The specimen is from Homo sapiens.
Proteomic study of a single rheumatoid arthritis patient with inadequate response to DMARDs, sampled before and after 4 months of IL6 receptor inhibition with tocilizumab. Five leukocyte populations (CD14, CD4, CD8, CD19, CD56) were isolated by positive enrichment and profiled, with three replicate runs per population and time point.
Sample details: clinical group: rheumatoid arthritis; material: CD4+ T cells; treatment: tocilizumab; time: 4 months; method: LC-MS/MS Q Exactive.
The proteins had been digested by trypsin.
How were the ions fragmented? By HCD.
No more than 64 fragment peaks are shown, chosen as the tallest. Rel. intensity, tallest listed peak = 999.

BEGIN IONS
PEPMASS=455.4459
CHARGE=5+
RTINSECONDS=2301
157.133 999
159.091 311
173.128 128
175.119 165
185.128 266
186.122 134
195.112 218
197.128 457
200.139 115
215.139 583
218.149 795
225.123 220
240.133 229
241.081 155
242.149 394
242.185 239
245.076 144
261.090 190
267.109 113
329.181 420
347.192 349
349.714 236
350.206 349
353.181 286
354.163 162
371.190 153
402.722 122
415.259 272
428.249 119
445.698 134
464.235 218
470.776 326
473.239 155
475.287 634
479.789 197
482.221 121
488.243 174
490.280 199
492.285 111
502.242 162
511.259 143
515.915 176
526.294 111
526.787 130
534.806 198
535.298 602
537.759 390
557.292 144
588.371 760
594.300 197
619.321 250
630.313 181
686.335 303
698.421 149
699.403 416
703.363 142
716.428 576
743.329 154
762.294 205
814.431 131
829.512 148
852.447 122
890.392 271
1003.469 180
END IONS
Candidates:
1. ALKDEEKMELQEIQLKEAK [almost certain]
Modifications: none | Formula: C98H169N25O34S | Mass error: -2.3 ppm | Order not shown by the fragments: A1-L2, K3-D4, Q11-E12, A18-K19
Assignments: 157.133 -> a2; 218.149 -> y2; 588.371 -> y5; 475.287 -> y4; 535.298 -> y9-17(2+); 716.428 -> y6; 329.181 -> y3-18; 699.403 -> y6-17; 242.149 -> internal LQ; 537.759 -> b9(2+); 350.206 -> y6-17(2+); 347.192 -> y3; 470.776 -> y8-18(2+); 686.335 -> b6; 353.181 -> internal ELQ-18; 415.259 -> y7(2+); 185.128 -> b2; 242.185 -> internal LK; 349.714 -> y6-18(2+); 464.235 -> b8-18(2+); 534.806 -> y9-18(2+); 594.300 -> b10(2+); 261.090 -> internal ME; 473.239 -> b8(2+); 371.190 -> internal ELQ; 698.421 -> y6-18; 829.512 -> y7; 245.076 -> internal DE; 557.292 -> b5; 814.431 -> b7; 428.249 -> b4; 200.139 -> y2-18